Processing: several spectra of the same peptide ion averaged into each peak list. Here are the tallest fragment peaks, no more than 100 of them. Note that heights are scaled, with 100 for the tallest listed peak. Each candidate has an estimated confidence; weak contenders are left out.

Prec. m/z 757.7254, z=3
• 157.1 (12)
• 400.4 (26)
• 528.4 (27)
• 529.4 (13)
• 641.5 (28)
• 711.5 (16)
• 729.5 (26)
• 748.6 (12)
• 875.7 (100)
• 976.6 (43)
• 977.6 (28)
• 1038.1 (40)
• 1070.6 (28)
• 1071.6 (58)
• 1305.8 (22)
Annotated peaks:
mz,ion
875.7,y7 or y15++
976.6,y8
641.5,y5
977.6,y8 13C
528.4,y4
400.4,y3
1305.8,y11
529.4,y4 13C
Top hit: TPPLIEEADSNQTFSLQRPK
How sure: high
Mods: none
Molecular formula: C99H159N27O34
Monoisotopic mass: 2270.1543 Da
Bond coverage: 5 of 19
Order taken from the database: T1-D9, S10-Q12, T13-S15, R18-K20

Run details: The sample is from Zea mays. Dissociation method: HCD. Fragments were measured at unit resolution, so match them within 0.5 m/z.